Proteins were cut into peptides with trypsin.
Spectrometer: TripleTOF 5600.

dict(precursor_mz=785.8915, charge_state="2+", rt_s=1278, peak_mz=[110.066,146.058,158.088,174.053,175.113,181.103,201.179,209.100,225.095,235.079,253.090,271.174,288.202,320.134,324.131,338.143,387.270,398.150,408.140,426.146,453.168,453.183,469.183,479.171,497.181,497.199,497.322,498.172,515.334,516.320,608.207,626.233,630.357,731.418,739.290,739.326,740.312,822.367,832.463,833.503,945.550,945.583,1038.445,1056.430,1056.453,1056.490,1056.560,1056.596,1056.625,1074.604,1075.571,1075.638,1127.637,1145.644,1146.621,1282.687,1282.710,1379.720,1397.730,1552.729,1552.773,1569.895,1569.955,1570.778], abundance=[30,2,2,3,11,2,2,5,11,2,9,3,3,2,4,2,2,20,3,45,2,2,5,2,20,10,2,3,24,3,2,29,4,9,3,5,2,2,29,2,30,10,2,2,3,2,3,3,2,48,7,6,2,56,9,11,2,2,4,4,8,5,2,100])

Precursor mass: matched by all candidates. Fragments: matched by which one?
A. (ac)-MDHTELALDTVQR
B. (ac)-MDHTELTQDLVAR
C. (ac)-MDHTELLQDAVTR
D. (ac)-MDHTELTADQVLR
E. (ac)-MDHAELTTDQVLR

(ac)-MDHAELTTDQVLR, choice E. Counting the matched b and y ions gives 4 for A, 3 for B, 3 for C, 8 for D and 13 for E.

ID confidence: secure
Identified fragments:
- 1145.644: y10
- 1074.604: y9
- 426.146: b3
- 945.550: y8
- 626.233: b5
- 832.463: y7
- 515.334: y4
- 398.150: a3
- 497.181: b4
- 1282.687: y11
- 731.418: y6
- 739.326: b6
- 1397.730: y12
- 630.357: y5
- 324.131: DHA internal
- 1056.560: y9-H2O
- 288.202: y2
- 408.140: b3-H2O
- 271.174: y2-NH3
- 479.171: b4-H2O
- 822.367: b7-H2O
- 1056.430: b9
- 387.270: y3
- 1038.445: b9-H2O
- 1127.637: y10-H2O
- 497.322: y4-H2O
- 608.207: b5-H2O
- 1379.720: y12-H2O